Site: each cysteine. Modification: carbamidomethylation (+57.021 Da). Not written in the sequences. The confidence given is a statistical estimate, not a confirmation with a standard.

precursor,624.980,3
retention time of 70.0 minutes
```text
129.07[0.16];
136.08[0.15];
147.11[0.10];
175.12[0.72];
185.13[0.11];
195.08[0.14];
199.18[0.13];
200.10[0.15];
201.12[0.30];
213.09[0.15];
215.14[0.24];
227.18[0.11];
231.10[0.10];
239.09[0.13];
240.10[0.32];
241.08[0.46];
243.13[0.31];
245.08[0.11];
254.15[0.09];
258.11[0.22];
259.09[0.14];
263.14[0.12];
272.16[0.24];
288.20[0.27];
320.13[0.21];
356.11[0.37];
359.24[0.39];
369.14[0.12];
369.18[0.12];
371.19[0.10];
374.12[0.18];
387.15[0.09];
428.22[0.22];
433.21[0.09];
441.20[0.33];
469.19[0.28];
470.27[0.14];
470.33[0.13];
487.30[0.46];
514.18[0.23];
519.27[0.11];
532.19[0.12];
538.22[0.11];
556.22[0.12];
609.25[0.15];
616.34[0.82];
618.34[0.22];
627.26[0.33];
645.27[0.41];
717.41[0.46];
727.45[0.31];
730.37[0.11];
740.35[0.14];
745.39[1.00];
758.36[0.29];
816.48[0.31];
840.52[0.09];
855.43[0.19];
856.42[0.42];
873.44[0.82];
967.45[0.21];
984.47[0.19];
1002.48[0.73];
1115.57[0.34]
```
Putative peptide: EEDISAILEQEEQAIR (almost certain, 99%)
Modifications: none
Chemical formula: C78H129N21O32
Bond coverage: 12 of 15
Measured neutral mass: 1871.918 Da
Stretches of unproven order: I4-A6
What each peak is:
```text
129.07[0.16] ?;
136.08[0.15] ?;
147.11[0.10] ?;
175.12[0.72] y1+;
185.13[0.11] int. AI;
195.08[0.14] ?;
199.18[0.13] int. IL-CO;
200.10[0.15] int. QA;
201.12[0.30] int. IS;
213.09[0.15] ?;
215.14[0.24] int. LE-CO;
227.18[0.11] int. IL;
231.10[0.10] a2+;
239.09[0.13] ?;
240.10[0.32] int. EQ-H2O;
241.08[0.46] b2-H2O+;
243.13[0.31] int. LE;
245.08[0.11] int. ED;
254.15[0.09] int. ISA-H2O;
258.11[0.22] int. EQ;
259.09[0.14] b2+;
263.14[0.12] ?;
272.16[0.24] int. ISA;
288.20[0.27] y2+;
320.13[0.21] ?;
356.11[0.37] b3-H2O+;
359.24[0.39] y3+;
369.14[0.12] int. EQE-H2O;
369.18[0.12] ?;
371.19[0.10] int. LEQ;
374.12[0.18] b3+;
387.15[0.09] int. EQE;
428.22[0.22] y7-H2O++;
433.21[0.09] ?;
441.20[0.33] ?;
469.19[0.28] b4-H2O+;
470.27[0.14] y4-NH3+;
470.33[0.13] ?;
487.30[0.46] y4+;
514.18[0.23] ?;
519.27[0.11] ?;
532.19[0.12] ?;
538.22[0.11] ?;
556.22[0.12] b5-H2O+;
609.25[0.15] ?;
616.34[0.82] y5+;
618.34[0.22] ?;
627.26[0.33] b6-H2O+;
645.27[0.41] b6+;
717.41[0.46] ?;
727.45[0.31] ?;
730.37[0.11] a7+;
740.35[0.14] b7-H2O+;
745.39[1.00] y6+;
758.36[0.29] b7+;
816.48[0.31] ?;
840.52[0.09] ?;
855.43[0.19] y7-H2O+;
856.42[0.42] y7-NH3+;
873.44[0.82] y7+;
967.45[0.21] ?;
984.47[0.19] y8-H2O+;
1002.48[0.73] y8+;
1115.57[0.34] y9+
```
Probable second peptide in the scan: GDFLVVVTGWR (2+), giving b3+ 320.13, b4+ 433.21, y4+ 519.27, y6+ 717.41, y7+ 816.48

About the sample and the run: The peptides come from proteins digested with trypsin. Method used for fragmentation: HCD.